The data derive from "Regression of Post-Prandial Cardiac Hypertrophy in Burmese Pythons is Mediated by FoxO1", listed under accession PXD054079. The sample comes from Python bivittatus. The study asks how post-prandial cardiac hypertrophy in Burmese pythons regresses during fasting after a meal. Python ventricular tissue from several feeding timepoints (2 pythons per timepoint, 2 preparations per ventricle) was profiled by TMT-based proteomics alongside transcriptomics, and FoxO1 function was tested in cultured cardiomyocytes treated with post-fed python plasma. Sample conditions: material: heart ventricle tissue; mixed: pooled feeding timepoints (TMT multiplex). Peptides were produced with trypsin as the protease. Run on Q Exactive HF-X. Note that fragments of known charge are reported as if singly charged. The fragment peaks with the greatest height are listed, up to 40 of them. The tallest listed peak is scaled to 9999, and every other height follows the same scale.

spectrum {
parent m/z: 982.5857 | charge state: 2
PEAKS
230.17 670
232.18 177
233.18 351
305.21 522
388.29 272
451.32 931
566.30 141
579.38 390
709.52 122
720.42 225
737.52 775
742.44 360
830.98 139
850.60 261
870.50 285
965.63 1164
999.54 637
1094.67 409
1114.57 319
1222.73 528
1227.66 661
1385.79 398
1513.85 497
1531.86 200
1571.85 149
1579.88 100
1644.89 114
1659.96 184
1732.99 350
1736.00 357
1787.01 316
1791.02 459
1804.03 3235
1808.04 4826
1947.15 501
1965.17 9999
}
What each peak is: y1 +K(+304.21) (451.32), y2 +Q (579.38), y3 +Y (742.44), y4 +Q (870.50), y5 +E (999.54), y6 +D (1114.57), y7 +L (1227.66), b1 +(+304.21)-K(+304.21) (737.52), b2 +L (850.60), b3 +D (965.63), b4 +E (1094.67), b5 +Q (1222.73), b6 +Y (1385.79), b7 +Q (1513.85), a1 (709.52), whole tag (305.21)
Match: (+304.21)-K(+304.21)LDEQYQK(+304.21), 0.99
Mods: a TMTpro tag on the N-terminus, a TMTpro tag on K1 and a TMTpro tag on K8
Theoretical neutral mass: 1963.1560 Da
Cleavages seen: 7 of 7
Source protein: Prefoldin subunit 3 (VBP1, A0A9F2QZ83)
Residues: 27-34
Taxon: Python bivittatus
Order taken from the database: none